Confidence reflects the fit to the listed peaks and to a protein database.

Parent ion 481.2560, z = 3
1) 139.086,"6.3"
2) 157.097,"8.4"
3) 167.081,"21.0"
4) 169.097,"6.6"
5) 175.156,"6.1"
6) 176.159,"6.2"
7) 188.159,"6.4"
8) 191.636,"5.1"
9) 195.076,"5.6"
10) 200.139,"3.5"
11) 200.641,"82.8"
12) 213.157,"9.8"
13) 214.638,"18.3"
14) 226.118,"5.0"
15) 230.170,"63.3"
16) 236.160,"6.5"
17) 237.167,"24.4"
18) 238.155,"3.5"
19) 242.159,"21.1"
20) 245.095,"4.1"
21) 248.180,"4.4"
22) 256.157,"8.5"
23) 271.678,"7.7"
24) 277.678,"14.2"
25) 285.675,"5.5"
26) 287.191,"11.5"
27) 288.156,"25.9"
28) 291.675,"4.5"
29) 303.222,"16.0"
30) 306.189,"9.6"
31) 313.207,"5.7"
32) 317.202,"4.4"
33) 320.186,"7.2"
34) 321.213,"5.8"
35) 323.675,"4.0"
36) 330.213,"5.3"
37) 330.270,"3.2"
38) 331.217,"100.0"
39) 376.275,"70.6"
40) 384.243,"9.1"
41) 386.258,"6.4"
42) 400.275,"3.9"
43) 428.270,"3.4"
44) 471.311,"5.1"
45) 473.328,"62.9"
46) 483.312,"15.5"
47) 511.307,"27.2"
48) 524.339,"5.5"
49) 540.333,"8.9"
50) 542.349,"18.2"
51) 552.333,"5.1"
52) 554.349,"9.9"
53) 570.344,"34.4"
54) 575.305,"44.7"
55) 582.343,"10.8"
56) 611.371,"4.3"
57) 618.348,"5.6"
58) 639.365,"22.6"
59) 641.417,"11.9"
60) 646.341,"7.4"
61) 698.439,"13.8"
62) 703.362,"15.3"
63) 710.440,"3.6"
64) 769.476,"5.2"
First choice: (+229.16)-TPM(+15.99)AGVS(+79.97)PK(+229.16) (prob. 0.99)
Modifications: a TMT 6/10/11-plex tag on the N-terminus, oxidation on M3, phosphorylation on S7 and a TMT 6/10/11-plex tag on K9
Mass error: +0.6 ppm
Matched intensity: 56%
Measured neutral mass: 1440.746 Da
Order taken from the database: V6-S7
Peak assignments: internal GV 157.097, cleaved tag 230.170, y2++ 237.167, internal PM(+15.99) 245.095, y3-H3PO4++ 271.678, a1 303.222, y4-H3PO4++ 321.213, b1 331.217, y1 376.275, a2 400.275, b2 428.270, y2 473.328, b3-CH4SO 511.307, y3-H3PO4 542.349, b3 575.305, b4-CH4SO 582.343, a4 618.348, b5-CH4SO 639.365, y4-H3PO4 641.417, b4 646.341, y5-H3PO4 698.439, b5 703.362, y6-H3PO4 769.476

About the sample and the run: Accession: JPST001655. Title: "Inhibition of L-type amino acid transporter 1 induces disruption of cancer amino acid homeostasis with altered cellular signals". Derived from Homo sapiens. The sample was digested using trypsin. Instrument: Q Exactive.